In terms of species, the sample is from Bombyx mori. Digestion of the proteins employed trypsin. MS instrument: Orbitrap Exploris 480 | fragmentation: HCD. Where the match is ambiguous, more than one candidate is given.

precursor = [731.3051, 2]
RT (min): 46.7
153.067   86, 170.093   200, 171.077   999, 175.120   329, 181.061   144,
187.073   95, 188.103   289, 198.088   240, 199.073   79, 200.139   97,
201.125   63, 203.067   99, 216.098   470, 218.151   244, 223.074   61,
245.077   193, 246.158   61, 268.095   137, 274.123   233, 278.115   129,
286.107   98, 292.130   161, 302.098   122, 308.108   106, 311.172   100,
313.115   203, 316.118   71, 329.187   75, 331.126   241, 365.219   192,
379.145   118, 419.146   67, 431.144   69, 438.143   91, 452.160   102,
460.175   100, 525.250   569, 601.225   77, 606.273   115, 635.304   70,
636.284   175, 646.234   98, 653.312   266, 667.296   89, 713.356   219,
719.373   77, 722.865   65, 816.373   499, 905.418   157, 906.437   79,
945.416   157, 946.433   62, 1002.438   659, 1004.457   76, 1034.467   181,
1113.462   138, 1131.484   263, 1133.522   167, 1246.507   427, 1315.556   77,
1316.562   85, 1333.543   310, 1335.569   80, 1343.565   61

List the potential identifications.
- (cam)-ASDEGEYQC(cam)FAK - probable

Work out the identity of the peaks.
ion	m/z
int(EG)	187.073
a2	188.103
b2-H2O	198.088
y2-H2O	200.139
y2-NH3	201.125
int(SD)	203.067
b2	216.098
y2	218.151
int(DE)	245.077
int(YQ)	292.130
int(DEG)	302.098
int(C(cam)F)	308.108
b3-H2O	313.115
b3	331.126
y3	365.219
int(C(cam)FA)	379.145
int(DEGE)	431.144
int(YQC(cam))	452.160
y4	525.250
y5-NH3	636.284
b6	646.234
y5	653.312
y6	816.373
y7	945.416
y8	1002.438
y9-H2O	1113.462
y9	1131.484
y10	1246.507
y11	1333.543

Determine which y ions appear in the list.
y2, y3, y4, y5, y6, y7, y8, y9, y10 and y11.

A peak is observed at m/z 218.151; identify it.
The peak at m/z 218.151 is assigned to y2, which represents the last 2 residues (AK), charge 1+.